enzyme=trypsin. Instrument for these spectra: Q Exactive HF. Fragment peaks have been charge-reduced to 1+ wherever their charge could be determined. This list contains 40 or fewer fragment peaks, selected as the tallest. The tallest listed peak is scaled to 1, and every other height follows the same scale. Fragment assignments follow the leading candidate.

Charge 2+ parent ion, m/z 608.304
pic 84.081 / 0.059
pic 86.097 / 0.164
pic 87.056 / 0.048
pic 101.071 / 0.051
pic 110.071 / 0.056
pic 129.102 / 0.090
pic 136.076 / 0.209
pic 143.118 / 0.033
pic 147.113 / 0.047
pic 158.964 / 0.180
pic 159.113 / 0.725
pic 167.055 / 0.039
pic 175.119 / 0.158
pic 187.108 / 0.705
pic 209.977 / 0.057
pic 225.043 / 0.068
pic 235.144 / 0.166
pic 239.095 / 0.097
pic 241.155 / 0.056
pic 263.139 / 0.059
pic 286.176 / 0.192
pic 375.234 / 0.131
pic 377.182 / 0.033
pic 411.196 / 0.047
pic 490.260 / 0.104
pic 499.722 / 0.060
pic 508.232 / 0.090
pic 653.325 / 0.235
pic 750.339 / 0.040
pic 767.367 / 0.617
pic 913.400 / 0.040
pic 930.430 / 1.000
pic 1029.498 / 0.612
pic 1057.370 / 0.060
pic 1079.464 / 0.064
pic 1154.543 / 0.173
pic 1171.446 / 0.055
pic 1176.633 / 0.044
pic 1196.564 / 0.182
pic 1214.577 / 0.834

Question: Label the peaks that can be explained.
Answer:
* 175.119 = y(1)
* 375.234 = y(3)
* 490.260 = y(4)
* 653.325 = y(5)
* 767.367 = y(6)
* 930.430 = y(7)
* 1029.498 = y(8)
* 187.108 = b(2)
* 286.176 = b(3)
* 750.339 = y(6)-NH3
* 913.400 = y(7)-NH3
* 159.113 = a(2)
* 235.144 = int VY-CO
* 263.139 = int VY
* 377.182 = int VYN
* 87.056 = immonium N
* 136.076 = immonium Y

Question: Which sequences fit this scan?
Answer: SVVYNYDTVR (confidence 99%)

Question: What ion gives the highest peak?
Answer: The peak at m/z 930.430 comes from y(7), that is, the last 7 residues (YNYDTVR), charge 1+.

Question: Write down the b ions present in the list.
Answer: b2 and b3.

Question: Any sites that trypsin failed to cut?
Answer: No.